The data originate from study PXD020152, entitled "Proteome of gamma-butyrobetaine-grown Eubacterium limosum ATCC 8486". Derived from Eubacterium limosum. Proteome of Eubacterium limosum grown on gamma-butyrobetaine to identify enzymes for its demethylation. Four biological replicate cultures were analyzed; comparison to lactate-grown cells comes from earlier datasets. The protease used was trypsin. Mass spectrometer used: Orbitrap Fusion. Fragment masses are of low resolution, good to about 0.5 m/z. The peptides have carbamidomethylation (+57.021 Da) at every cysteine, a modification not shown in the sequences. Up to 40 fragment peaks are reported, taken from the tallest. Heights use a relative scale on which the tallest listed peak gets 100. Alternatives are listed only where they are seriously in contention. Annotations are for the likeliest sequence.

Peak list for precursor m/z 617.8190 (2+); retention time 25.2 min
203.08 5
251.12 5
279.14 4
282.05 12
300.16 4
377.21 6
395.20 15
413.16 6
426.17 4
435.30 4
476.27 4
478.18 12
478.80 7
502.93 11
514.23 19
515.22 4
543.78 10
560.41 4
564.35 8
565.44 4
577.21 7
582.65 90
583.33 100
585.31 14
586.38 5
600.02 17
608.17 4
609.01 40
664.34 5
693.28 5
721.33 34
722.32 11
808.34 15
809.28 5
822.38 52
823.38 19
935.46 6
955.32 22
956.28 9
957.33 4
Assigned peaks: 476.27 [y_4], 577.21 [y_5 +T], 664.34 [y_6 +S], 721.33 [y_7 +G], 822.38 [y_8 +T], 935.46 [y_9 +L], 300.16 [b_3 +DPS], 413.16 [b_4 +L], 514.23 [b_5 +T], 502.93 [y_10-H2O^2], 282.05 [b_3-H2O], 395.20 [b_4-H2O], 609.01 [precursor-H2O^2], 515.22 [b_5 isotope], 722.32 [y_7 isotope], 823.38 [y_8 isotope]
Interpretation: DPSLTGSTSLTR, probability 99%
Modified residues: none
Formula: C50H87N15O21
Monoisotopic mass: 1233.6201 Da
Precursor error: +2.7 ppm
Matched intensity: 41%
Bonds covered: 6 of 11
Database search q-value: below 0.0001
Residues whose order the peaks leave open: D1-S3, S9-R12